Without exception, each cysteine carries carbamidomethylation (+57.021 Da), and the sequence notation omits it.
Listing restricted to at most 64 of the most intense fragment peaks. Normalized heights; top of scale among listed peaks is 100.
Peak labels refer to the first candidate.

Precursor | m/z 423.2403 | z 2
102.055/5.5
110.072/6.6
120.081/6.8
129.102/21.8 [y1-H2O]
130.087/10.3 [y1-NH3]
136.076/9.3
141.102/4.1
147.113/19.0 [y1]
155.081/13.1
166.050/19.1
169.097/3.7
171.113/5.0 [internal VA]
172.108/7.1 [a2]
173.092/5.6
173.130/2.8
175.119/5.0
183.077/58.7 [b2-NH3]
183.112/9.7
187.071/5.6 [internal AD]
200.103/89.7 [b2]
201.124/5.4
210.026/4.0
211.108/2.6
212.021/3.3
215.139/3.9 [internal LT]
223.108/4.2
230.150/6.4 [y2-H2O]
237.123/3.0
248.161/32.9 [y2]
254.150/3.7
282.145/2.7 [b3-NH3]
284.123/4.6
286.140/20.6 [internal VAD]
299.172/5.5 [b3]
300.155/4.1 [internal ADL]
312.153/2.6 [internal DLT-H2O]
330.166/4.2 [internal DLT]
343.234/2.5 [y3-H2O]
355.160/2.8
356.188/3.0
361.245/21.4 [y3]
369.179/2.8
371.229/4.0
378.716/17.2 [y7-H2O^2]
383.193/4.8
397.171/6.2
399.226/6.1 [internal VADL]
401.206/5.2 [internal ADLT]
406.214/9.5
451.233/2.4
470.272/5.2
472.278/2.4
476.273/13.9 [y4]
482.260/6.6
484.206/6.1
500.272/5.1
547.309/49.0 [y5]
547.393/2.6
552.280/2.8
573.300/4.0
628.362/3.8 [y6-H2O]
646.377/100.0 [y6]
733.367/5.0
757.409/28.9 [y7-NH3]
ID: AQVADLTK
Estimated probability: 0.99
PTMs: none
Intensity explained: 74%
Protein match: Serine hydroxymethyltransferase 1 (glyA1, Q2SYS4)
Species: Burkholderia thailandensis
Measured neutral mass: 844.466 Da
Residues the ladder does not order: A1-Q2

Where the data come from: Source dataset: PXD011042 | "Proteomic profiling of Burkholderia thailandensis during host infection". The study's record names Homo sapiens and Burkholderia thailandensis. The study applies BONCAT labelling (azidonorleucine incorporated through an engineered methionyl-tRNA synthetase, then biotin click chemistry and streptavidin enrichment) to Burkholderia thailandensis. It profiles the bacterial proteome during infection of A549 human lung epithelial cells and compares it with bacterial monoculture in LB. Input lysates and enriched eluates were analysed, with three biological replicates per condition for the quantitative comparison. Sample conditions: extract: total lysate (input); fraction: gel band 10. Protease for the digest: trypsin. The peptides were measured on Q Exactive.